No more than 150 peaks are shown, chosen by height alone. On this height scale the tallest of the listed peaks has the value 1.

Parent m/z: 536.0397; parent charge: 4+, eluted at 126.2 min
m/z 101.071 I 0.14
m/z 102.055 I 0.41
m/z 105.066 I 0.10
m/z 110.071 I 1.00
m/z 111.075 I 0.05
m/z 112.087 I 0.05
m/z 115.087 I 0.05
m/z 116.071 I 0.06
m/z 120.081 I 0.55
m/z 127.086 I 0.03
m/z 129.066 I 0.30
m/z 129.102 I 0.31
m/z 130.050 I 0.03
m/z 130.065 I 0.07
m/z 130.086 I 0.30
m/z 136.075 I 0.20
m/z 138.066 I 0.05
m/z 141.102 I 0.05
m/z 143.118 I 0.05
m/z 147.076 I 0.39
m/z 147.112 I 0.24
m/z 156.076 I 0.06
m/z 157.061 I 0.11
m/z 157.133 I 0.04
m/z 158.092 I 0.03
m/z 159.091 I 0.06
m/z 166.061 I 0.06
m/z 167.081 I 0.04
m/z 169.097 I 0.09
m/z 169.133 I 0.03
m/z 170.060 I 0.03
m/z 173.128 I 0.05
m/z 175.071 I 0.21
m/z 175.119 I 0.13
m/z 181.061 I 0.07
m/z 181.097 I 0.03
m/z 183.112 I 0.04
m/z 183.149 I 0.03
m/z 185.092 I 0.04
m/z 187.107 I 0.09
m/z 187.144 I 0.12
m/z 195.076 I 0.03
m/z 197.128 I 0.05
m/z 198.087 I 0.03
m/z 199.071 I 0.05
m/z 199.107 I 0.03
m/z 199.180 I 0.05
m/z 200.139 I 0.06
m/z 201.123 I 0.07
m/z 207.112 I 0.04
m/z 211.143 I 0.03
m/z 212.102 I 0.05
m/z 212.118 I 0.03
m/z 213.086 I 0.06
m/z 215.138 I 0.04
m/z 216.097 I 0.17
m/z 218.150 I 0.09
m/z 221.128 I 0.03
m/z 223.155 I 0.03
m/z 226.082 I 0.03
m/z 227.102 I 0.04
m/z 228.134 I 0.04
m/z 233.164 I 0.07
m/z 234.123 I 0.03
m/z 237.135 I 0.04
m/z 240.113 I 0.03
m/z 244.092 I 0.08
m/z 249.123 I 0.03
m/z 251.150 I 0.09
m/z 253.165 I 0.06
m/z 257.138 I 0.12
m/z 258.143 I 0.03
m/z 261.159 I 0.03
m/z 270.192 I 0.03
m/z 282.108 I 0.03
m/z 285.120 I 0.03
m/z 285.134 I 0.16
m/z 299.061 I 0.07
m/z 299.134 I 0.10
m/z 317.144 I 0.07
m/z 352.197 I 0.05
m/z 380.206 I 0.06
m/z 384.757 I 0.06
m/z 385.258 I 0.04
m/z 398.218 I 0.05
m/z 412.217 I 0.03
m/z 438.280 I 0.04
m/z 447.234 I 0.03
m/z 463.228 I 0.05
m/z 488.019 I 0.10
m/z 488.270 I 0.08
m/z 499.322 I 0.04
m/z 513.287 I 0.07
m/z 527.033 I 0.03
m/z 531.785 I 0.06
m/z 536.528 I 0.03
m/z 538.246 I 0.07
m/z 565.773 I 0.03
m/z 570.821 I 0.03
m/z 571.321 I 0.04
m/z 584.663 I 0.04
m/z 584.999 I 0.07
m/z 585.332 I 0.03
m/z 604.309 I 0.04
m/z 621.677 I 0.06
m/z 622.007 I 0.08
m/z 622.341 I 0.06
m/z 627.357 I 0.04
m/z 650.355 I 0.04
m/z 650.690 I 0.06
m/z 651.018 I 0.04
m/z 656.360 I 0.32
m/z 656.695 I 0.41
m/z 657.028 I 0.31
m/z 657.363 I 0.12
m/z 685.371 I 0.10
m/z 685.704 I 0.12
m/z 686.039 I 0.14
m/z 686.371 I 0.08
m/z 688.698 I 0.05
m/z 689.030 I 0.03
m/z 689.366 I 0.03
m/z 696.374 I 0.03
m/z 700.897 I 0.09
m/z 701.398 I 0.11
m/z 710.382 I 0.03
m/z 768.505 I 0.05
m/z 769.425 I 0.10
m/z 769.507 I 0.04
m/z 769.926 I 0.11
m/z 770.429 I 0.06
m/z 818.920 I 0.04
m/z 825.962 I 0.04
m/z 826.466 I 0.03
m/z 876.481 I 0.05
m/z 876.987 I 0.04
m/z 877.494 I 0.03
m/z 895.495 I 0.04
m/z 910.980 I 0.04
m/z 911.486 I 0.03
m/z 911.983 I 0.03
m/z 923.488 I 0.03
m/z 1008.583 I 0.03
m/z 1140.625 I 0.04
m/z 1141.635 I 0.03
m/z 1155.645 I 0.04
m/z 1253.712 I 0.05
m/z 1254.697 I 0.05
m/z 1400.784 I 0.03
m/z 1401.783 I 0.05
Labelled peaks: 101.071 [imm Q]; 102.055 [imm E]; 110.071 [imm H]; 111.075 [imm H isotope]; 112.087 [imm R-17]; 120.081 [imm F]; 129.102 [y1-18]; 130.086 [y1-17]; 141.102 [internal-PA-28]; 147.076 [a2]; 147.112 [y1]; 157.061 [b2-18]; 169.097 [internal-PA]; 175.071 [b2]; 187.144 [internal-TI-28]; 197.128 [internal-TI-18]; 198.087 [internal-SQ-18]; 200.139 [y2-18]; 201.123 [y2-17]; 215.138 [internal-TI]; 216.097 [internal-SQ]; 218.150 [y2]; 223.155 [internal-IH-28]; 228.134 [internal-LN]; 233.164 [internal-FL-28]; 244.092 [b3-18]; 251.150 [internal-IH]; 257.138 [internal-HF-28]; 258.143 [internal-HF-28 isotope]; 261.159 [internal-FL]; 270.192 [internal-LR]; 285.134 [internal-HF]; 299.134 [internal-SQT-18]; 317.144 [internal-SQT]; 352.197 [internal-TIH]; 384.757 [y7^2+]; 385.258 [y7^2+ isotope]; 398.218 [internal-IHF]; 438.280 [internal-LRPA]; 499.322 [y5]; 513.287 [y13^3+]; 531.785 [p-17^4+]; 570.821 [y10^2+]; 571.321 [y10^2+ isotope]; 584.663 [y15^3+]; 584.999 [y15^3+ isotope]; 585.332 [y15^3+ 2nd isotope]; 604.309 [b16^3+]; 627.357 [y11^2+]; 656.360 [y17^3+]; 656.695 [y17^3+ isotope]; 657.028 [y17^3+ 2nd isotope]; 657.363 [y17^3+ 3rd isotope]; 685.371 [y18^3+]; 685.704 [y18^3+ isotope]; 686.039 [y18^3+ 2nd isotope]; 686.371 [y18^3+ 3rd isotope]; 700.897 [y12^2+]; 701.398 [y12^2+ isotope]; 768.505 [y7]; 769.425 [y13^2+]; 769.507 [y7 isotope]; 769.926 [y13^2+ isotope]; 770.429 [y13^2+ 2nd isotope]; 825.962 [y14^2+]; 826.466 [y14^2+ isotope]; 1008.583 [y9-18]; 1140.625 [y10]; 1141.635 [y10 isotope]; 1253.712 [y11]; 1400.784 [y12]
Match: SSSQTIHFLNEELRPAIAK
Posterior probability: 0.99
Modified residues: none
Theoretical neutral mass: 2140.1277 Da
Error: +0.9 ppm
Backbone bonds with an ion: 13 of 18
Protein match: Adenylosuccinate lyase (bma-adsl-1, A0A0I9N4H5)
Residues the ladder does not order: S3-Q4, N10-E12, L13-R14, P15-A16

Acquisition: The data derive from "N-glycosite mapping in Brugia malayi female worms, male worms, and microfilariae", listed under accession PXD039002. This sample is of Brugia malayi origin. The study maps N-linked glycosylation sites across the proteome of the filarial parasite Brugia malayi at three host stages: adult female worms, adult male worms and microfilariae. Tryptic peptides were deglycosylated with PNGase F in 18O water, either without enrichment (total) or after Fbs1-GYR enrichment of N-glycopeptides. Each stage sample was a pooled lysate analysed in technical triplicate. Conditions of this sample: material: microfilariae; time: microfilariae; treatment: PNGase F deglycosylation in 18O water; extract: total tryptic peptides (no enrichment). Digestion enzyme: trypsin. How were the spectra acquired? On Q Exactive, using HCD.